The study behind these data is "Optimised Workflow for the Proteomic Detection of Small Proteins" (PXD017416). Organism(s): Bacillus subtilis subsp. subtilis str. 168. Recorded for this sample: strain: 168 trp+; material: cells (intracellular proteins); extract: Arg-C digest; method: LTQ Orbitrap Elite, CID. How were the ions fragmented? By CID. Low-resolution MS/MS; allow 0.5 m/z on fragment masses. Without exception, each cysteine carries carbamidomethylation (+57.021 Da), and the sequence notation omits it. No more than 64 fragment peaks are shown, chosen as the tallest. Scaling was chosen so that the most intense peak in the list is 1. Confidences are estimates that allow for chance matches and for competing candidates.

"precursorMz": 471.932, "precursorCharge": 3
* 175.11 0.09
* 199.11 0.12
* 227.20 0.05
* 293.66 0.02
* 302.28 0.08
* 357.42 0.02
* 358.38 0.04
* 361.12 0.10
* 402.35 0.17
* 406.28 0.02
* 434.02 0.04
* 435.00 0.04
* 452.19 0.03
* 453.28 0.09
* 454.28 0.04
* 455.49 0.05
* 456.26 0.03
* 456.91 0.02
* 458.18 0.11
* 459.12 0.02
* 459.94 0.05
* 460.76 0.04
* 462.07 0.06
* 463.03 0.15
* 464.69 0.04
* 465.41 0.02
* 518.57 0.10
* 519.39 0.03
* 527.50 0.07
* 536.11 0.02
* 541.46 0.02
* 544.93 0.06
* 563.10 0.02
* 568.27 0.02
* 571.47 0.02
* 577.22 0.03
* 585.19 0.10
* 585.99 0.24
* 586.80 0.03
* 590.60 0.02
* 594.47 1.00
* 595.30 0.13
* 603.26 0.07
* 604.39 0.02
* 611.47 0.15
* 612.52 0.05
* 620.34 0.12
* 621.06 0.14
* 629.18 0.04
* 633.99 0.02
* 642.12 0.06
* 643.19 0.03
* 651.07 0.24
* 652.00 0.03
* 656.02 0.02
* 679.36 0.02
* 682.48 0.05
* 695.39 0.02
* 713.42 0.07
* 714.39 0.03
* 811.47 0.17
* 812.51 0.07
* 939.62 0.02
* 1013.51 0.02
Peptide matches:
1. LIVREAEKNADR [0.99]
Molecular formula: C59H104N20O20
Intensity explained: 59%
Backbone bonds with an ion: 10 of 11
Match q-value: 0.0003
Order not shown by the fragments: R4-E5
Labelled peaks:
* 175.11 0.09 <y1>
* 199.11 0.12 <a2>
* 227.20 0.05 <b2>
* 293.66 0.02 <unknown>
* 302.28 0.08 <y5^2+>
* 357.42 0.02 <unknown>
* 358.38 0.04 <unknown>
* 361.12 0.10 <y3>
* 402.35 0.17 <y7^2+>
* 406.28 0.02 <unknown>
* 434.02 0.04 <unknown>
* 435.00 0.04 <unknown>
* 452.19 0.03 <unknown>
* 453.28 0.09 <unknown>
* 454.28 0.04 <unknown>
* 455.49 0.05 <unknown>
* 456.26 0.03 <unknown>
* 456.91 0.02 <unknown>
* 458.18 0.11 <unknown>
* 459.12 0.02 <unknown>
* 459.94 0.05 <unknown>
* 460.76 0.04 <unknown>
* 462.07 0.06 <unknown>
* 463.03 0.15 <unknown>
* 464.69 0.04 <unknown>
* 465.41 0.02 <unknown>
* 518.57 0.10 <b9-H2O^2+>
* 519.39 0.03 <unknown>
* 527.50 0.07 <b9^2+>
* 536.11 0.02 <unknown>
* 541.46 0.02 <unknown>
* 544.93 0.06 <y9^2+>
* 563.10 0.02 <b10^2+>
* 568.27 0.02 <unknown>
* 571.47 0.02 <unknown>
* 577.22 0.03 <unknown>
* 585.19 0.10 <y5-H2O or y10-H2O^2+>
* 585.99 0.24 <unknown>
* 586.80 0.03 <unknown>
* 590.60 0.02 <unknown>
* 594.47 1.00 <y10^2+>
* 595.30 0.13 <unknown>
* 603.26 0.07 <y5>
* 604.39 0.02 <y5 13C>
* 611.47 0.15 <b5>
* 612.52 0.05 <b5 13C>
* 620.34 0.12 <b11^2+>
* 621.06 0.14 <unknown>
* 629.18 0.04 <unknown>
* 633.99 0.02 <unknown>
* 642.12 0.06 <unknown>
* 643.19 0.03 <unknown>
* 651.07 0.24 <y11^2+>
* 652.00 0.03 <unknown>
* 656.02 0.02 <unknown>
* 679.36 0.02 <unknown>
* 682.48 0.05 <b6>
* 695.39 0.02 <unknown>
* 713.42 0.07 <unknown>
* 714.39 0.03 <unknown>
* 811.47 0.17 <b7>
* 812.51 0.07 <b7 13C>
* 939.62 0.02 <b8>
* 1013.51 0.02 <unknown>